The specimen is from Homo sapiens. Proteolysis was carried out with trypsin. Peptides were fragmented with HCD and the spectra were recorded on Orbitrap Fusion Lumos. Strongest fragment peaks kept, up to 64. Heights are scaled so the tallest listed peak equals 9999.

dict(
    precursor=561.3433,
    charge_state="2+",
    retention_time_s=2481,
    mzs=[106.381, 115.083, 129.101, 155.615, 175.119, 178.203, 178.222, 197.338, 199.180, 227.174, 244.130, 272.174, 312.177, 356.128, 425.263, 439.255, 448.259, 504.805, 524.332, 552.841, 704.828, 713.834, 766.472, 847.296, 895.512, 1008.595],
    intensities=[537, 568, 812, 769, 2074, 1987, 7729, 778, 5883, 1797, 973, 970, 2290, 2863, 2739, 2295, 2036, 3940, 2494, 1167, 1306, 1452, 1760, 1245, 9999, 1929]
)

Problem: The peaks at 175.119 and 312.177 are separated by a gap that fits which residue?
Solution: Here the gap is 137.058, a match for histidine (H) with its residue mass of 137.059.

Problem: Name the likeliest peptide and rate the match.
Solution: IIEK(+114.04)VIHR, 99%

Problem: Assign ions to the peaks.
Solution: {"y6": 895.512, "a2": 199.180, "y7^2": 504.805, "y3": 425.263, "y4": 524.332, "y6-18^2": 439.255, "y2": 312.177, "y1": 175.119, "y6^2": 448.259, "y7": 1008.595, "b2": 227.174, "y5": 766.472}

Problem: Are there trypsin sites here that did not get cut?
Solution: Count: 0.

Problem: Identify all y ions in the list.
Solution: y1, y2, y3, y4, y5, y6 and y7.